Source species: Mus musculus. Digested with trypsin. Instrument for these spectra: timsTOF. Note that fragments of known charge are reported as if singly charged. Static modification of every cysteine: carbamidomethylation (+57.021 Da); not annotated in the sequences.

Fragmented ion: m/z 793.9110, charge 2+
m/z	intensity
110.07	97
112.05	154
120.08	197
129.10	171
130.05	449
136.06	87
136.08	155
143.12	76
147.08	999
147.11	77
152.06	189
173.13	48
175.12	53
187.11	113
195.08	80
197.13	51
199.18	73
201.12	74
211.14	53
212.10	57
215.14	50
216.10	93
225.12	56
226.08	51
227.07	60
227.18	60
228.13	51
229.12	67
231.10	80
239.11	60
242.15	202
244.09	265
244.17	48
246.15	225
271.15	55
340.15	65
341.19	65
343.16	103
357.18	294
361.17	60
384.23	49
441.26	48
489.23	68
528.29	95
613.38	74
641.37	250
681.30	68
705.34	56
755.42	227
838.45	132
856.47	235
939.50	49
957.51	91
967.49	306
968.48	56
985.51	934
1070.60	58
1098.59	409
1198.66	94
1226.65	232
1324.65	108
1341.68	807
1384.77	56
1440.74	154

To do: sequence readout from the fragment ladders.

The precursor appears at m/z 793.9110 with charge 2+; its neutral mass is 1585.807 Da.

Here is the y series, read from the C-terminus and starting from water plus a proton (19.018):
y1 147.08: +128.06 = Q
y2 246.15: +99.07 = V
y3 361.17: +115.02 = D
y4 489.23: +128.06 = Q
Between the last y ion and the whole peptide (MH+): 1097.58 = residues left unassigned

b-ion series, N-terminus onward, starting at 1.007 (a proton):
b2 271.15: +270.14 = a gap (could be N + R, in either order)
b3 384.23: +113.08 = L/I
b4 441.26: +57.03 = G
b5 528.29: +87.03 = S
b6 641.37: +113.08 = L/I
b7 755.42: +114.05 = N
b8 856.47: +101.05 = T
b9 985.51: +129.04 = E
b10 1098.59: +113.08 = L/I
b11 1226.65: +128.06 = Q
b12 1341.68: +115.03 = D
b13 1440.74: +99.06 = V
Step from the last b ion to MH+ less water: 128.06 = Q

Partial sequence: [gap 270.14]LGSLNTELQDVQ. L is written for L/I.

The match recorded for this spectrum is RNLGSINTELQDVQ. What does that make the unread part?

Gap 270.14 -> RN (270.144)
Whole peptide: calculated 1585.806 Da, measured 1585.807.

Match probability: 99%
Peak assignments: 147.08 (y1), 985.51 (b9), 1341.68 (b12), 130.05 (y1-NH3), 1098.59 (b10), 967.49 (b9-H2O), 357.18 (int LQD), 244.09 (int QD), 641.37 (b6), 856.47 (b8), 1226.65 (b11), 755.42 (b7), 246.15 (y2), 242.15 (int LQ), 1440.74 (b13), 838.45 (b8-H2O), 1324.65 (b12-NH3), 343.16 (y3-H2O), 528.29 (b5), 1198.66 (a11), 216.10 (int NT), 957.51 (a9), 231.10 (int TE), 613.38 (a6), 201.12 (int SI), 489.23 (y4), 229.12 (y2-NH3), 361.17 (y3), 968.48 (b9-NH3), 271.15 (b2), 228.13 (y2-H2O), 384.23 (b3), 441.26 (b4), 173.13 (int SI-CO)